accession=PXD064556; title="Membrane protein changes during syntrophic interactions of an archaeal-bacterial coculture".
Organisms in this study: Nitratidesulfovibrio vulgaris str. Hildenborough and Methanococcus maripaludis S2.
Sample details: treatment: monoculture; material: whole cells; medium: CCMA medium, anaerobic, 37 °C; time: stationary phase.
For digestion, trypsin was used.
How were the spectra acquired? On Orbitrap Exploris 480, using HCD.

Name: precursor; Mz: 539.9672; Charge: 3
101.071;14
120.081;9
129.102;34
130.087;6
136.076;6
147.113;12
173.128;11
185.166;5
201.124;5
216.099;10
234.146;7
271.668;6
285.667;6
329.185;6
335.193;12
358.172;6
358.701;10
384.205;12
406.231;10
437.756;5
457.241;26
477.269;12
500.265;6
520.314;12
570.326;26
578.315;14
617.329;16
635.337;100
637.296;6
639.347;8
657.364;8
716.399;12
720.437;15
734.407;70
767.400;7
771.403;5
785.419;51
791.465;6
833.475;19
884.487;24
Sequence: NKDVISQVVGTAATSK
Certainty: high
Calculated monoisotopic mass: 1616.8733 Da
Precursor mass error: +4.0 ppm
Matched intensity: 87%
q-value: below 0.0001
Organism: Methanococcus maripaludis
Assignments:
* 147.11 = y1 +K
* 234.15 = y2 +S
* 335.19 = y3 +T
* 406.23 = y4 +A
* 477.27 = y5 +A
* 578.32 = y6 +T
* 635.34 = y7 +G
* 734.41 = y8 +V
* 833.48 = y9 +V
* 358.17 = b3 +NKD
* 457.24 = b4 +V
* 570.33 = b5 +I
* 285.67 = b5²⁺
* 657.36 = b6 +S
* 329.19 = b6²⁺
* 785.42 = b7 +Q
* 884.49 = b8 +V
* 129.10 = y1-H2O
* 130.09 = y1-NH3
* 617.33 = y7-H2O
* 716.40 = y8-H2O
* 358.70 = y8-H2O²⁺
* 639.35 = b6-H2O
* 767.40 = b7-H2O
* 384.21 = b7-H2O²⁺
* 173.13 = int IS-CO
* 201.12 = int IS
* 216.10 = int SQ
* 101.07 = imm Q